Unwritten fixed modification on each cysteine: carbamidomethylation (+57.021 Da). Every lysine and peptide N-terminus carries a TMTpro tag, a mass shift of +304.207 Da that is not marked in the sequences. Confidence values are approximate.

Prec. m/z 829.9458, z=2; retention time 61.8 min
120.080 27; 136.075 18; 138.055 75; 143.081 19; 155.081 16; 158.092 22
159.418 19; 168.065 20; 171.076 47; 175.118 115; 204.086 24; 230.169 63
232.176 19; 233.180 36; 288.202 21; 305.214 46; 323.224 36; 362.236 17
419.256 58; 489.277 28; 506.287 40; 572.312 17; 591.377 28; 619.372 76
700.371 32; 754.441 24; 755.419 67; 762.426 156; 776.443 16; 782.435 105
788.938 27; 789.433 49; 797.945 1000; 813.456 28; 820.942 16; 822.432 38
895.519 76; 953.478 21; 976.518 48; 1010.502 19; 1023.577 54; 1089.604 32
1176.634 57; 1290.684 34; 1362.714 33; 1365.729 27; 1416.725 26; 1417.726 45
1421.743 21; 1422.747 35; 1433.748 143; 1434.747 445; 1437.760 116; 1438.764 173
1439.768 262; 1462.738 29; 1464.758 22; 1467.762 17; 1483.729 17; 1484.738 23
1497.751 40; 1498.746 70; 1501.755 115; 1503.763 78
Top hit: NSLYLQM[+15.9949]NSLR 0.75 / NTVYLQM[+15.9949]NSLR 0.15
Precursor neutral mass: 1657.877 Da
Peaks accounted for, taking the likeliest candidate:
175.118 → y1
288.202 → y2
489.277 → y4
419.256 → b1
506.287 → b2
619.372 → b3
782.435 → b4
895.519 → b5
1023.577 → b6
158.092 → y1-17
572.312 → y5-64
700.371 → y6-64
813.456 → y7-64
976.518 → y8-64
1089.604 → y9-64
1176.634 → y10-64
591.377 → a3
754.441 → a4
797.945 → parent-64^2
820.942 → parent-18^2
136.075 → immonium Y
305.214 → whole tag

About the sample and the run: Sample organism: Homo sapiens. The digest was prepared with trypsin. The peptide ions were fragmented by HCD; the mass spectrometer was Orbitrap Exploris 480.